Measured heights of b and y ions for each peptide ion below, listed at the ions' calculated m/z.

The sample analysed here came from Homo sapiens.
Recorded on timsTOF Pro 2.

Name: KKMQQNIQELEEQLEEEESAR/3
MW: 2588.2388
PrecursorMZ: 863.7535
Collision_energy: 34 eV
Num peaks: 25
462.231 438 y4
500.274 911 b8 2+
564.795 596 b9 2+
610.276 648 y10 2+
621.337 648 b10 2+
674.797 456 y11 2+
685.858 350 b11 2+
720.316 193 y6
731.339 456 y12 2+
750.380 946 b12 2+
758.398 841 b6
814.409 946 b13 2+
849.358 596 y7
859.889 946 y14 2+
871.482 999 b7
935.472 508 b15 2+
962.443 666 y8
1064.515 981 b17 2+
1090.501 579 y9
1101.511 859 y18 2+
1129.036 438 b18 2+
1219.544 894 y10
1241.667 368 b10
1348.586 193 y11
1590.713 683 y13

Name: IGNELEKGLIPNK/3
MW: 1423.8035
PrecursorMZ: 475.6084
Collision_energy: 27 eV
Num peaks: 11
358.208 999 y3
385.250 131 y7 2+
527.282 513 b5
627.856 605 y11 2+
641.398 315 y6
656.367 486 y12 2+
769.493 131 y7
784.420 657 b7
841.441 381 b8
898.536 460 y8
954.525 289 b9

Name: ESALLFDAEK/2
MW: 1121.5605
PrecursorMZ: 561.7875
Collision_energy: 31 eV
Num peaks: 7
347.193 431 y3
401.203 336 b4
462.219 491 y4
609.288 999 y5
722.372 732 y6
835.456 121 y7
906.493 207 y8

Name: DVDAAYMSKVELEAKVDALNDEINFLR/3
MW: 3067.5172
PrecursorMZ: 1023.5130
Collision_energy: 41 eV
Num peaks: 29
288.203 534 y2
330.130 344 b3
401.167 672 b4
435.271 930 y3
472.204 362 b5
549.314 413 y4
635.267 482 b6
662.398 190 y5
726.340 396 b13 2+
761.858 190 b14 2+
766.308 362 b7
809.433 258 y14 2+
873.955 224 y15 2+
875.440 758 b16 2+
932.953 568 b17 2+
1020.511 344 y8
1080.503 775 b10
1082.036 758 b20 2+
1133.595 362 y9
1152.116 190 y20 2+
1204.632 172 y10
1217.636 431 y21 2+
1299.168 999 y22 2+
1319.659 362 y11
1322.630 172 b12
1334.686 172 y23 2+
1370.205 379 y24 2+
1451.672 396 b13
1650.804 672 b15

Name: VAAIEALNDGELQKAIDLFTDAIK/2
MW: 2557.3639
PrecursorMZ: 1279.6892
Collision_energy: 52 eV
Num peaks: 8
484.277 999 b5
555.314 725 b6
668.398 450 b7
694.377 803 y6
782.441 803 b8
897.468 196 b9
1083.532 666 b11
1234.704 196 y11